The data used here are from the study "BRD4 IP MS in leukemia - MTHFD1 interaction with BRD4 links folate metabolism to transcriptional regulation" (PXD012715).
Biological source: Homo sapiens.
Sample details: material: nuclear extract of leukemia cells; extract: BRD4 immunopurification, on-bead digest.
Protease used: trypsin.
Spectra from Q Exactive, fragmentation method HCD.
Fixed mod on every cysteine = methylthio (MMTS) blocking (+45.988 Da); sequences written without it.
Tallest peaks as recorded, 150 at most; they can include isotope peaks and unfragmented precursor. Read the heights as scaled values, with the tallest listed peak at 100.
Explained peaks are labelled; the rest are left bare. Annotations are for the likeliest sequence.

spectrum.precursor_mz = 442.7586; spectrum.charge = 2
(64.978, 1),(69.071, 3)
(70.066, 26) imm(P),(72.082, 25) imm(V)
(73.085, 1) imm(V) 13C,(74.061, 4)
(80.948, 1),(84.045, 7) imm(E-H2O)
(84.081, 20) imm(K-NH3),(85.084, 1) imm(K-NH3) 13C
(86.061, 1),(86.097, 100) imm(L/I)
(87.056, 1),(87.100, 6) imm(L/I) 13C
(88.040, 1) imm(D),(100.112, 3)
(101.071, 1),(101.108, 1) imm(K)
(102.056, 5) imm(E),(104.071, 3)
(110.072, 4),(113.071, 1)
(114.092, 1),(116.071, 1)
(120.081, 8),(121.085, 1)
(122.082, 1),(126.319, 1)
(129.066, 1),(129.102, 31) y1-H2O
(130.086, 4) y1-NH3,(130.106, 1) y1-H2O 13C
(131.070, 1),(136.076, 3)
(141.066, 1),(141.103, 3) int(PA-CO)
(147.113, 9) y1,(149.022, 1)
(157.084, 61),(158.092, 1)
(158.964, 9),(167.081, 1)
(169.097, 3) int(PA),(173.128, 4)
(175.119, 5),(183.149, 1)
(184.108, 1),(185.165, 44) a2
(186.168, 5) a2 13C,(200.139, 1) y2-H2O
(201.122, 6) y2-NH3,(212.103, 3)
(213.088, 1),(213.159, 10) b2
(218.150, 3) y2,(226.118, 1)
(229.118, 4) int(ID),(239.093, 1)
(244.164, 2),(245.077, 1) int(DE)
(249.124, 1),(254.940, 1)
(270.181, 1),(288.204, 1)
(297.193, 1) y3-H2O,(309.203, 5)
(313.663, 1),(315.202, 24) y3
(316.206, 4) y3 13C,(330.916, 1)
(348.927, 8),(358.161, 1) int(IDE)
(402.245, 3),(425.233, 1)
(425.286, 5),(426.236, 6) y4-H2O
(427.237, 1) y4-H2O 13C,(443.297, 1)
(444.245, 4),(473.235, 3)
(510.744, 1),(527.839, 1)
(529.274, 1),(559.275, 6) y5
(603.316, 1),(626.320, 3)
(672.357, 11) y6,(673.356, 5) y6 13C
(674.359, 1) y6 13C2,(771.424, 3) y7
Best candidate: LVIDEPAK (confident, 99%)
Error: +1.3 ppm | Explained intensity: 68% | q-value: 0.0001 | Protein: Hepatoma-derived growth factor (HDGF, P51858) | Location: 139-146 | Taxon: Homo sapiens | Measured neutral mass: 883.503 Da | Order not fixed by the main ion series: D4-E5